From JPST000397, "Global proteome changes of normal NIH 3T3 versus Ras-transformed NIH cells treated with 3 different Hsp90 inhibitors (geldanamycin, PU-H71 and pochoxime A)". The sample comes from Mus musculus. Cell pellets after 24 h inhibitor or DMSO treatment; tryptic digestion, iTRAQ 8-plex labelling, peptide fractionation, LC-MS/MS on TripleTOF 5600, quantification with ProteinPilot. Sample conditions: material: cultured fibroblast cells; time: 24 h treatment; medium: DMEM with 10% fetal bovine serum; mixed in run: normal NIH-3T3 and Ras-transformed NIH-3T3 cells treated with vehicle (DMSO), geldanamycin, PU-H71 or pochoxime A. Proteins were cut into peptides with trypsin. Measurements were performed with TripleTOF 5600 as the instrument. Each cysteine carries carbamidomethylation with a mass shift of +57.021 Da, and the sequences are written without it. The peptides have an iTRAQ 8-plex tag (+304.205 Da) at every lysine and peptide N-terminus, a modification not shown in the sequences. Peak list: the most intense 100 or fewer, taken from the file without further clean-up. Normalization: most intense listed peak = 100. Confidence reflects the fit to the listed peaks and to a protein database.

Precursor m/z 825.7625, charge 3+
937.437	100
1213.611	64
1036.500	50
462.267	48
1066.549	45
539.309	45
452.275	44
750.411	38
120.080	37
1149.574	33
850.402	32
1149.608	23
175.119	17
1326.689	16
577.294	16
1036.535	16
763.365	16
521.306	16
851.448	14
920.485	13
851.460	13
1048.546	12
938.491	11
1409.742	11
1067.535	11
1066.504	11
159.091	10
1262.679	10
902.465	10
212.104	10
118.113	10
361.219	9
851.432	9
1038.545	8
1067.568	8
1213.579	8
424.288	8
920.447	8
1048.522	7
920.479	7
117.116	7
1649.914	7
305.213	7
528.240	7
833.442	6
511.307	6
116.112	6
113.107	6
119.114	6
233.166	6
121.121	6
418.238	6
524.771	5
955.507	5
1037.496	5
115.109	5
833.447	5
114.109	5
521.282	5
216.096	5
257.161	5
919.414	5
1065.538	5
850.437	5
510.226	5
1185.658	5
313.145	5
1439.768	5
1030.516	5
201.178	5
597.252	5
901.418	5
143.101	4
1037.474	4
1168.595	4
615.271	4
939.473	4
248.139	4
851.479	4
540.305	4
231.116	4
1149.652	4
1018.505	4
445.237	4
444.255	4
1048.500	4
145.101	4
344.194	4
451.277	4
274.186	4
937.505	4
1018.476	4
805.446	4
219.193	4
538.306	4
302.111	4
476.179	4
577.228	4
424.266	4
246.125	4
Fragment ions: 175.12 [y1], 274.19 [y2], 361.22 [y3], 462.27 [y4], 577.29 [y5], 763.37 [y6], 850.40 [y7], 937.44 [y8], 1036.50 [y9], 1149.57 [y10], 1262.68 [y11], 1409.74 [y12], 920.48 [y16²⁺], 452.28 [b1], 539.31 [b2], 750.41 [b4], 851.46 [b5], 938.49 [b6], 1066.55 [b7], 1213.61 [b8], 1326.69 [b9], 1439.77 [b10], 257.16 [y2-NH3], 344.19 [y3-NH3], 444.26 [y4-H2O], 445.24 [y4-NH3], 919.41 [y8-H2O], 1018.51 [y9-H2O], 521.31 [b2-H2O], 833.45 [b5-H2O], 1048.55 [b7-H2O], 424.29 [a1], 1038.55 [a7], 212.10 [internal-PN], 216.10 [internal-NT], 302.11 [internal-WD], 476.18 [internal-SSWD], 528.24 [internal-PNTSQ], 159.09 [imm(W)], 305.21 [intact tag], 113.11 [reporter ion], 114.11 [reporter ion], 115.11 [reporter ion], 116.11 [reporter ion], 117.12 [reporter ion], 118.11 [reporter ion], 119.11 [reporter ion], 121.12 [reporter ion], 1037.50 [y9 13C]
Interpretation: FSPNTSQFLLVSSWDTSVR (prob. 99%)
Modified residues: only the fixed ones | Precursor error: -3.7 ppm | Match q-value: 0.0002 | Organism: Mus musculus